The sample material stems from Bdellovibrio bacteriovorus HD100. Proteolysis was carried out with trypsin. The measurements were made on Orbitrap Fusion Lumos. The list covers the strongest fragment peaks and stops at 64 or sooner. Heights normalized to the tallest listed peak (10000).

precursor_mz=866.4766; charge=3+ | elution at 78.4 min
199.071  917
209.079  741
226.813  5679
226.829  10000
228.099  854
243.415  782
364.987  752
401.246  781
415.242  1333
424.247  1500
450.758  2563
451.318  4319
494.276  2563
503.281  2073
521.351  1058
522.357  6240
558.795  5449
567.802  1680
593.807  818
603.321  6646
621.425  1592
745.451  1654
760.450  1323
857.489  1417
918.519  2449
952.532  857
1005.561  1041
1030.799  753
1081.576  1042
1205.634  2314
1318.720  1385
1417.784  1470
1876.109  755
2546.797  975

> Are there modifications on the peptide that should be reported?
Yes. To report: a TMTpro tag on the N-terminus and a TMTpro tag on K19.

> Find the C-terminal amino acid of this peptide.
K, lysine.

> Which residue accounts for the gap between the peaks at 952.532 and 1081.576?
The gap amounts to 129.044; the matching residue is glutamate (E) at residue mass 129.043.

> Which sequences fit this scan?
[TMTpro]-LVNESASEALVVESDEVAK[TMTpro] (prob. 99%)

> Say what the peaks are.
451.318: y(1) +K[TMTpro], 522.357: y(2) +A, 621.425: y(3) +V, 952.532: y(6) +SDE, 1081.576: y(7) +E, 760.450: b(4), 918.519: b(6) +SA, 1005.561: b(7) +S, 1205.634: b(9) +EA, 1318.720: b(10) +L, 1417.784: b(11) +V, 424.247: y(5)-H2O 2+

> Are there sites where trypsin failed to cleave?
Count: 0.

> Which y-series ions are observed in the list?
y1, y2, y3, y6 and y7.